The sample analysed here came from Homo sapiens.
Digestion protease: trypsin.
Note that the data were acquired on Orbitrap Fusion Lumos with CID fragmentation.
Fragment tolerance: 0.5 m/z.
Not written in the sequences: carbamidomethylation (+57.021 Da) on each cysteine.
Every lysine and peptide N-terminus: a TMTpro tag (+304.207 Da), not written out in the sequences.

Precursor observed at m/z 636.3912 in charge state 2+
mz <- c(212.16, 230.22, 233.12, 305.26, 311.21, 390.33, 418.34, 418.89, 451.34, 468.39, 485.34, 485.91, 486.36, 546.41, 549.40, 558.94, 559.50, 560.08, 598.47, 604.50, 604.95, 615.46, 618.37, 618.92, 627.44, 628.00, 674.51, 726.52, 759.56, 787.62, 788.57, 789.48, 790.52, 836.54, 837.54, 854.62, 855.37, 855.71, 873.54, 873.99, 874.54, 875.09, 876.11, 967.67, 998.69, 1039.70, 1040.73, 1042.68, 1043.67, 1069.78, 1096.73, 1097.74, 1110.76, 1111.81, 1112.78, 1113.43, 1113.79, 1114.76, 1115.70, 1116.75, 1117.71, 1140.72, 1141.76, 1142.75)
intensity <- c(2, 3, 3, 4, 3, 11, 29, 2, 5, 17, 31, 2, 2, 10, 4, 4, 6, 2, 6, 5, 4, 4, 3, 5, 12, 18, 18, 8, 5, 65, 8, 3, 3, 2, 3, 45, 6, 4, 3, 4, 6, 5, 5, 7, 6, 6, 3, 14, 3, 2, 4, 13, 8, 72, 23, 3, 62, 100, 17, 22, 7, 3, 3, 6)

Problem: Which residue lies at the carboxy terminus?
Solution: The residue is arginine (R).

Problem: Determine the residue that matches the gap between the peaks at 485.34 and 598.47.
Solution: Peak-to-peak difference 113.13; matches leucine or isoleucine (L/I), residue mass 113.08.

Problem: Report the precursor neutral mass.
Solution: The value is 1270.768 Da, the product of (m/z − 1.00728) and 2.

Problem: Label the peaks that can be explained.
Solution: [(485.34, "y4"), (598.47, "y5"), (726.52, "y6"), (854.62, "y7"), (418.34, "b1"), (546.41, "b2"), (674.51, "b3"), (787.62, "b4"), (998.69, "b6"), (1097.74, "b7"), (468.39, "y4-NH3"), (836.54, "y7-H2O"), (837.54, "y7-NH3"), (390.33, "a1"), (759.56, "a4"), (1069.78, "a7"), (627.44, "precursor-H2O^2"), (788.57, "b4 M+1")]

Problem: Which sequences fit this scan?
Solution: IQQIPNVR
Reliability: 0.99
Also possible: n/a